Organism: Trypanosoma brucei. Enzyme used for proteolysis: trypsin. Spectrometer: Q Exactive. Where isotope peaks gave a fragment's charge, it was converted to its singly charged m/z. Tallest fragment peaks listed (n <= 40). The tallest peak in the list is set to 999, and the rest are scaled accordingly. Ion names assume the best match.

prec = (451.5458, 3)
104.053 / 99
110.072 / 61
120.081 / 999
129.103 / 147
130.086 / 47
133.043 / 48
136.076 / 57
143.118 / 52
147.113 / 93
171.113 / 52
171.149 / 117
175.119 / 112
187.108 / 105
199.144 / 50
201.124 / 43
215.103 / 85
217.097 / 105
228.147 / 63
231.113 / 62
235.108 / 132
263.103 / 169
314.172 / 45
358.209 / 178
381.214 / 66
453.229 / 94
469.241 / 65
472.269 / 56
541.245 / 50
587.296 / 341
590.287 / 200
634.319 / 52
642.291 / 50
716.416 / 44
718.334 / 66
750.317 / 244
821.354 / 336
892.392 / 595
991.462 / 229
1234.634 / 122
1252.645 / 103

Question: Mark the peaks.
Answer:
y1: 175.119
y3: 453.229
y4: 590.287
y5: 750.317
y6: 821.354
y7: 892.392
y8: 991.462
b2: 263.103
a2: 235.108
internal VA-CO: 143.118
internal VA: 171.113
internal VV-CO: 171.149
internal DV-CO: 187.108
internal VV: 199.144
internal DV: 215.103
internal DVV: 314.172
immonium M: 104.053
immonium H: 110.072
immonium F: 120.081
immonium C(cam): 133.043

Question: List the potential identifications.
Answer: FDVVAAC[Carbamidomethyl]HFMR (99%)

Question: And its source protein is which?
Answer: AB hydrolase-1 domain-containing protein (Tb08.26E13.490, Q57X06), residues 301 to 311.

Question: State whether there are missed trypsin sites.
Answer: No site was missed.

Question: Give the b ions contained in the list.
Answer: b2.